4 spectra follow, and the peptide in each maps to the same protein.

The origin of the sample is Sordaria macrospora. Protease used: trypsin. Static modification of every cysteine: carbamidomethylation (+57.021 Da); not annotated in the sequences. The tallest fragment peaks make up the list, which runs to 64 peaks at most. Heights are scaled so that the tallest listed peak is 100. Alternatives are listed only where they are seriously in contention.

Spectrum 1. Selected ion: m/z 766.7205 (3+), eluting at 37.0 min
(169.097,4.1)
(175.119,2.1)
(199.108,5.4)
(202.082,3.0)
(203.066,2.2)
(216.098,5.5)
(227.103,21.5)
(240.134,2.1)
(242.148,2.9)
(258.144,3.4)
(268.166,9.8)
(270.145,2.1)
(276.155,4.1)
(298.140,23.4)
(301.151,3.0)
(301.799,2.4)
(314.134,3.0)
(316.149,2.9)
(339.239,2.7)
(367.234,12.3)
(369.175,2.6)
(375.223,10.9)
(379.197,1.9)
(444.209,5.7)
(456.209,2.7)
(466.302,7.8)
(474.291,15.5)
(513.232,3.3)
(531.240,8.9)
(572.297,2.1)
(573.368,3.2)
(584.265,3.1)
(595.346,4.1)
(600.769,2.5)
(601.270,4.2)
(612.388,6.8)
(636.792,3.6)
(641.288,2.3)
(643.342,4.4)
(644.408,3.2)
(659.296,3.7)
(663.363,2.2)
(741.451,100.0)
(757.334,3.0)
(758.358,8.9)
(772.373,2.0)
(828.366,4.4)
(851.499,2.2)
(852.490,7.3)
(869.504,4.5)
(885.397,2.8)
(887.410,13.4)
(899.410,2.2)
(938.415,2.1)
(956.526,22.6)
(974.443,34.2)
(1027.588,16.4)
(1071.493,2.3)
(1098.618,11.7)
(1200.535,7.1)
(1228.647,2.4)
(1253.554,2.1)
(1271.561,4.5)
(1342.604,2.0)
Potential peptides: {"DSLQKADESPEAASQPAVVVEK": 0.99}
What each peak is: 169.097 (internal PA), 199.108 (internal PE-28), 203.066 (b2), 216.098 (internal SQ), 227.103 (internal PE), 242.148 (internal LQ), 258.144 (y2-18), 268.166 (internal PAV), 276.155 (y2), 298.140 (b3-18), 314.134 (internal ESP), 316.149 (b3), 367.234 (internal PAVV), 369.175 (internal PEAA), 375.223 (y3), 444.209 (b4), 456.209 (internal PEAAS), 466.302 (internal PAVVV), 474.291 (y4), 572.297 (b5), 573.368 (y5), 584.265 (internal PEAASQ), 595.346 (internal PAVVVE), 600.769 (b11(2+)), 643.342 (b6), 644.408 (y6), 741.451 (y7), 758.358 (b7), 851.499 (y8-18), 852.490 (y8-17), 869.504 (y8), 887.410 (b8), 956.526 (y9), 974.443 (b9), 1027.588 (y10), 1071.493 (b10), 1098.618 (y11), 1200.535 (b11), 1253.554 (b12-18), 1271.561 (b12), 1342.604 (b13)

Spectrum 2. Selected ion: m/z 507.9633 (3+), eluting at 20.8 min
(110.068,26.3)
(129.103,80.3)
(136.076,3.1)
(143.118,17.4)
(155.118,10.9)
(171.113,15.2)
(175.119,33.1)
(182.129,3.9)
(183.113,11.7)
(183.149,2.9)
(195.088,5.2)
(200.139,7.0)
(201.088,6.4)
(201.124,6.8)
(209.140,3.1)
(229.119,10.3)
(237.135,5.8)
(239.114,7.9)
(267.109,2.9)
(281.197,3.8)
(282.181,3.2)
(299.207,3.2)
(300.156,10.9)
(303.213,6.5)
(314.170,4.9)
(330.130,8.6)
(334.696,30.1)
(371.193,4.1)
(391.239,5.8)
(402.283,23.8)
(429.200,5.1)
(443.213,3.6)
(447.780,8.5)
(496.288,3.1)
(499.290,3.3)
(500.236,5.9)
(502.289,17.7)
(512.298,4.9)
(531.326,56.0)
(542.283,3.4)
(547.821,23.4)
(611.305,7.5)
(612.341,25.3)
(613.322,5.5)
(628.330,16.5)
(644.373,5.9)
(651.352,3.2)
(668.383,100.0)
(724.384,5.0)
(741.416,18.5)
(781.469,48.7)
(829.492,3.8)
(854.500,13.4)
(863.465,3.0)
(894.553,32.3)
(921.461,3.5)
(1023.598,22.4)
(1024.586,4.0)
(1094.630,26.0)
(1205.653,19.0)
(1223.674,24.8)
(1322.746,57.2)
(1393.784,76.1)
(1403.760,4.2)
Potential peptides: {"KAVEAELLHEVKR": 0.99}
What each peak is: 143.118 (internal AV-28), 171.113 (internal AV), 175.119 (y1), 182.129 (b2-18), 183.113 (b2-17), 200.139 (b2), 201.088 (internal EA), 201.124 (internal VE-28), 229.119 (internal VE), 239.114 (internal HE-28), 267.109 (internal HE), 281.197 (b3-18), 282.181 (b3-17), 299.207 (b3), 300.156 (internal AVE), 303.213 (y2), 314.170 (internal AEL), 330.130 (internal EAE), 334.696 (y5(2+)), 371.193 (internal AVEA), 391.239 (y6(2+)), 402.283 (y3), 429.200 (internal VEAE), 443.213 (internal EAEL), 447.780 (y7(2+)), 499.290 (b5), 502.289 (parent-17(3+)), 512.298 (y8(2+)), 531.326 (y4), 547.821 (y9(2+)), 611.305 (b6-17), 612.341 (y10(2+)), 628.330 (b6), 651.352 (y5-17), 668.383 (y5), 724.384 (b7-17), 741.416 (b7), 781.469 (y6), 854.500 (b8), 894.553 (y7), 1023.598 (y8), 1094.630 (y9), 1223.674 (y10), 1322.746 (y11), 1393.784 (y12)

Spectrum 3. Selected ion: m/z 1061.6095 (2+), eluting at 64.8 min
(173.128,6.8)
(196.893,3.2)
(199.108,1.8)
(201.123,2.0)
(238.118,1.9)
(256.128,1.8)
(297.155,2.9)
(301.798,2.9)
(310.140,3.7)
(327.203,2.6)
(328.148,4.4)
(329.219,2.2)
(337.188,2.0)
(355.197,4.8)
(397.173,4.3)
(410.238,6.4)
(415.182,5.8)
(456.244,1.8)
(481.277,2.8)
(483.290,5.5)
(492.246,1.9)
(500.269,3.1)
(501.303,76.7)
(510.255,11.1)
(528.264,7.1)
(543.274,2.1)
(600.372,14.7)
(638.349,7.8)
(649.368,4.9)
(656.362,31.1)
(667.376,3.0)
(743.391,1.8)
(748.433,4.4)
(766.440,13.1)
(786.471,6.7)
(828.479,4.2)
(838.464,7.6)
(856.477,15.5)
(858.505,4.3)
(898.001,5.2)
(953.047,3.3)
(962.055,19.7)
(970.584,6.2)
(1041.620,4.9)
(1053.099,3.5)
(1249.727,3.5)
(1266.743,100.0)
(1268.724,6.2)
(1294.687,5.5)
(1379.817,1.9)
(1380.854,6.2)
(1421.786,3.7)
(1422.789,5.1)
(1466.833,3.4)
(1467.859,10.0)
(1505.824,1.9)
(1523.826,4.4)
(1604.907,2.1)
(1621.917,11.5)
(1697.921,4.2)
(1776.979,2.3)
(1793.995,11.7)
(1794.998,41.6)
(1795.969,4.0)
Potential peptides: {"TVKPTESIPQAIASVVPGTVK": 0.99}
What each peak is: 173.128 (a2), 199.108 (internal PT), 201.123 (b2), 238.118 (internal PGT-18), 256.128 (internal PGT), 297.155 (internal PQA), 310.140 (internal PTE-18), 327.203 (internal KPT), 328.148 (internal PTE), 329.219 (b3), 355.197 (internal VPGT), 410.238 (internal IPQA), 415.182 (internal PTES), 456.244 (internal KPTE), 481.277 (internal PQAIA), 483.290 (y5-18), 501.303 (y5), 528.264 (internal PTESI), 600.372 (y6), 638.349 (b6-18), 656.362 (b6), 743.391 (b7), 786.471 (y8), 828.479 (a8), 838.464 (b8-18), 856.477 (b8), 953.047 (y19-17(2+)), 970.584 (y10), 1041.620 (y11), 1053.099 (parent-17(2+)), 1249.727 (y13-17), 1266.743 (y13), 1379.817 (y14), 1505.824 (b15-17), 1604.907 (b16-17), 1621.917 (b16), 1776.979 (y18-17), 1793.995 (y18)

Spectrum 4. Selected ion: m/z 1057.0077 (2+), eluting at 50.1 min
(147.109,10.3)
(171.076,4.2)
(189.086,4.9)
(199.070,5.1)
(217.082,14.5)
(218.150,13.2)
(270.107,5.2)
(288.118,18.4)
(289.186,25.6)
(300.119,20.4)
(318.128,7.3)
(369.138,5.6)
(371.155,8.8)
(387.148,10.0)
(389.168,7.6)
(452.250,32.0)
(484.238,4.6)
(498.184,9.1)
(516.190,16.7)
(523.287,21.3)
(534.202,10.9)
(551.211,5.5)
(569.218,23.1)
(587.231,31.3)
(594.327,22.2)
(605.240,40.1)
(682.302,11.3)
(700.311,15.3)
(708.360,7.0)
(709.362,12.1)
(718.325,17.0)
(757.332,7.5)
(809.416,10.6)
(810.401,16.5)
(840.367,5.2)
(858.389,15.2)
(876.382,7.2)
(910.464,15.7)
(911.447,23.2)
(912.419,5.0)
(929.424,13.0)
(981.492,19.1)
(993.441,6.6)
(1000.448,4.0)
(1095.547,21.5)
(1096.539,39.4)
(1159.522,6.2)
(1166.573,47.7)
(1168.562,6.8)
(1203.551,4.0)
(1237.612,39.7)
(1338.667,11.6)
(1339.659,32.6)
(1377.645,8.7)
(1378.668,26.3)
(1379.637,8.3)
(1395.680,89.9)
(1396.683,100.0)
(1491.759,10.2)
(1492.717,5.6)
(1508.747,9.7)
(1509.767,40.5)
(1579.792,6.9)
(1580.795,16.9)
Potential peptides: {"DTTSEALGTAANATTNAAYAAK": 0.99}
What each peak is: 189.086 (a2), 199.070 (b2-18), 217.082 (b2), 218.150 (y2), 270.107 (internal SEA-18), 288.118 (internal SEA), 289.186 (y3), 300.119 (b3-18), 318.128 (b3), 387.148 (b4-18), 389.168 (internal TSEA), 452.250 (y4), 516.190 (b5-18), 523.287 (y5), 534.202 (b5), 587.231 (b6-18), 594.327 (y6), 605.240 (b6), 700.311 (b7-18), 708.360 (y7), 718.325 (b7), 757.332 (b8-18), 809.416 (y8), 858.389 (b9-18), 876.382 (b9), 910.464 (y9), 929.424 (b10-18), 981.492 (y10), 1000.448 (b11-18), 1095.547 (y11), 1166.573 (y12), 1203.551 (b13), 1237.612 (y13), 1338.667 (y14), 1378.668 (y15-17), 1395.680 (y15), 1396.683 (y15 M+1), 1491.759 (y16-17), 1508.747 (y16), 1579.792 (y17)

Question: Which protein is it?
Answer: Uncharacterized protein (SMACR_06292, A0A8S8ZWH9).

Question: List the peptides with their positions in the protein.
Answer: DTTSEALGTAANATTNAAYAAK (392-413), DSLQKADESPEAASQPAVVVEK (586-607), TVKPTESIPQAIASVVPGTVK (617-637), KAVEAELLHEVKR (680-692).

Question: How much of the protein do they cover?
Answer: That is 78 of 807 residues, so 10%.